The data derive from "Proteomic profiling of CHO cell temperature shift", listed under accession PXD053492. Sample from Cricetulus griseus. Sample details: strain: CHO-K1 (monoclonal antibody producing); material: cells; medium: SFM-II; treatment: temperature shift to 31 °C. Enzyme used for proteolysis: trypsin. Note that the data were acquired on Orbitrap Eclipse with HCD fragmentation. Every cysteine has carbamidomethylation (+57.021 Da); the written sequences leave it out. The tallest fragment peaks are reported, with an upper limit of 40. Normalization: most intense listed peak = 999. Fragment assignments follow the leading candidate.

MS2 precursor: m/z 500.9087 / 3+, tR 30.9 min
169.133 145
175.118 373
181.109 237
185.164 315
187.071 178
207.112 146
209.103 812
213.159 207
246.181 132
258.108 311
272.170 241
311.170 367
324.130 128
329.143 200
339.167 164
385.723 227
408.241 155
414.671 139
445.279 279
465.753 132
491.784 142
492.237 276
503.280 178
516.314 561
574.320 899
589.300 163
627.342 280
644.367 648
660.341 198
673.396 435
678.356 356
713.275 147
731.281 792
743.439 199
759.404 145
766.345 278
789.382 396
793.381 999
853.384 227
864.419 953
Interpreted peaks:
y(2)	246.181
internal AEQ	329.143
y(7)^2+	385.723
b(8)^2+	414.671
y(4)	503.280
y(5)	574.320
y(6)	673.396
b(7)-18	713.275
b(7)	731.281
First choice: GDDKEEGPVAEQVK, 0.90
Calculated monoisotopic mass: 1499.7104 Da | Matched intensity: 24% | Bonds covered: 5 of 13 | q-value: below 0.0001 | Neutral mass: 1499.704 Da | Order taken from the database: G1-G7, E11-Q12, V13-K14